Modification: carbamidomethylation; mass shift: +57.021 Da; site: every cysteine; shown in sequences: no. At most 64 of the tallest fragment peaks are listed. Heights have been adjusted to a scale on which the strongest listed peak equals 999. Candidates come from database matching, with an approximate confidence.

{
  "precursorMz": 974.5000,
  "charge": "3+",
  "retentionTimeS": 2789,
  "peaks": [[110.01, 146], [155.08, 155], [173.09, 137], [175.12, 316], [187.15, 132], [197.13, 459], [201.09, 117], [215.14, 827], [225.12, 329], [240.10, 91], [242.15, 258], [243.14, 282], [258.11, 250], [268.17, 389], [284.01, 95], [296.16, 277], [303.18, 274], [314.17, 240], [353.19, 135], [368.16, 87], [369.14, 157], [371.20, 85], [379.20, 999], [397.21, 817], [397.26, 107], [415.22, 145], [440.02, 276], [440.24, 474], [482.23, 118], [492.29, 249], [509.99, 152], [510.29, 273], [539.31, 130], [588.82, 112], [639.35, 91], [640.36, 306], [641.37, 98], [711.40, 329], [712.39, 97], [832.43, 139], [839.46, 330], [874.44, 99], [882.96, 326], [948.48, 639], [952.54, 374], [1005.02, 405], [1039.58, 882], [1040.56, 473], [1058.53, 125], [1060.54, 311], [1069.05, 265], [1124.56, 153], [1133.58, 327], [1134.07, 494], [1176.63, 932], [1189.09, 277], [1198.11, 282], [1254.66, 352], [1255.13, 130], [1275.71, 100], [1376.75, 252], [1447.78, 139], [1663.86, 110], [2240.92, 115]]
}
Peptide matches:
1) EIATLQEQLMTSEATVHSLQATVHQR (firm, 99%)
Monoisotopic mass: 2920.4713 Da; Precursor error: +2.4 ppm; Share of listed intensity explained: 72%; Protein match: Vimentin-type intermediate filament-associated coiled-coil protein (VMAC, Q2NL98); Taxon: Homo sapiens; Neutral mass: 2920.478 Da; Order not fixed by the main ion series: E1-I2, L5-Q6, S12-E13
Ions assigned: AT-H2O internal = 155.08; AT internal = 173.09; y1 = 175.12; EA internal = 201.09; a2 = 215.14; b2-H2O = 225.12; QE-H2O internal = 240.10; LQ internal = 242.15; b2 = 243.14; QE internal = 258.11; b3-H2O = 296.16; y2 = 303.18; b3 = 314.17; LQE-H2O internal = 353.19; LQE internal = 371.20; b4-H2O = 397.21; b4 = 415.22; y3 = 440.24; b5-H2O = 510.29; y4 = 539.31; y10 2+ = 588.82; y5 = 640.36; y6 = 711.40; y15 2+ = 832.43; y7 = 839.46; y16-NH3 2+ = 874.44; y16 2+ = 882.96; y17 2+ = 948.48; y8 = 952.54; y18 2+ = 1005.02; y9 = 1039.58; y19-NH3 2+ = 1060.54; y19 2+ = 1069.05; y20-H2O 2+ = 1124.56; y20 2+ = 1133.58; y20 2+ iso1 = 1134.07; y10 = 1176.63; y21-NH3 2+ = 1189.09; y11 = 1275.71; y12 = 1376.75; y13 = 1447.78; y15 = 1663.86

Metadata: The sample was obtained from Homo sapiens. Protease used: trypsin. Fragment ions were generated by HCD.